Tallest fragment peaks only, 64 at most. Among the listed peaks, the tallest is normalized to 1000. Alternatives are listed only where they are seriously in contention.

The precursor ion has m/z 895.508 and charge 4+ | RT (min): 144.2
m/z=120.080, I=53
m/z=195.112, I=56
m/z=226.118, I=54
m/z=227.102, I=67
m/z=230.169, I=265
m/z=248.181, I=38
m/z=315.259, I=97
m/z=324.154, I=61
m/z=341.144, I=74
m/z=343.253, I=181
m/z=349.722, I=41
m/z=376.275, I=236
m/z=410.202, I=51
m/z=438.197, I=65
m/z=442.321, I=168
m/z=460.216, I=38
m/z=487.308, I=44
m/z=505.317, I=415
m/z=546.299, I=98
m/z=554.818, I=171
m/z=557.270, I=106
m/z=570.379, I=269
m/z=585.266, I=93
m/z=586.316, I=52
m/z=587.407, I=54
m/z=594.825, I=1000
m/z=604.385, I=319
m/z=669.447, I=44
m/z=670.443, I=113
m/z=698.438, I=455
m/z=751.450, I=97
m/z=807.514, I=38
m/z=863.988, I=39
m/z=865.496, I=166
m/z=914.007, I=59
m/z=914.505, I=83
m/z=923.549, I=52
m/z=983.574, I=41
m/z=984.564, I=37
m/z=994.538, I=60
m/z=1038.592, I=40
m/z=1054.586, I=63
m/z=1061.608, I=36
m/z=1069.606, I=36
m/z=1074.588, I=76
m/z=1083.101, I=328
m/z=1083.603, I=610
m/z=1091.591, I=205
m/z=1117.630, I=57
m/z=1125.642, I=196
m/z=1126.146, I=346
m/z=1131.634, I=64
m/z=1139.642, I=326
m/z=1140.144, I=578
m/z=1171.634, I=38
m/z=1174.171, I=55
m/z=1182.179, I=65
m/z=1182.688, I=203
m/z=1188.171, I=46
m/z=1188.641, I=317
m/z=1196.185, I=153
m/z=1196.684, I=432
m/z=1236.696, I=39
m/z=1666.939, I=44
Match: (tmt)-LVQQPQNASTFINRPALGILPPENFVEK(tmt) (0.99)
Molecular formula: C158[13C]8H266N40[15N]2O45 | Explained intensity: 75% | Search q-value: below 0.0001 | Organism: Felis catus | Order not shown by the fragments: P5-Q6, N7-R14, P15-L17
Peak annotations: 376.275: y1, 505.317: y2, 604.385: y3, 751.450: y4, 865.496: y5, 994.538: y6, 1091.591: y7, 546.299: y7 2+, 1188.641: y8, 594.825: y8 2+, 343.253: b1, 442.321: b2, 570.379: b3, 698.438: b4, 923.549: b6, 914.007: b14 2+, 1054.586: b17 2+, 1083.101: b18 2+, 1139.642: b19 2+, 1196.185: b20 2+, 487.308: y2-H2O, 586.316: y8-NH3 2+, 315.259: a1, 670.443: a4, 195.112: internal PP, 226.118: internal QP, 227.102: internal PE, 324.154: internal PPE, 341.144: internal PEN, 438.197: internal PPEN, 585.266: internal PPENF, 120.080: immonium F, 230.169: tag ion, 914.505: b14 2+ 13C, 1083.603: b18 2+ 13C, 1140.144: b19 2+ 13C

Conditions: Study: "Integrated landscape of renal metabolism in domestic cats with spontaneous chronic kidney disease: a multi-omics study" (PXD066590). Sampled organism(s): Felis catus. The digestion used trypsin. The data come from Orbitrap Fusion Lumos.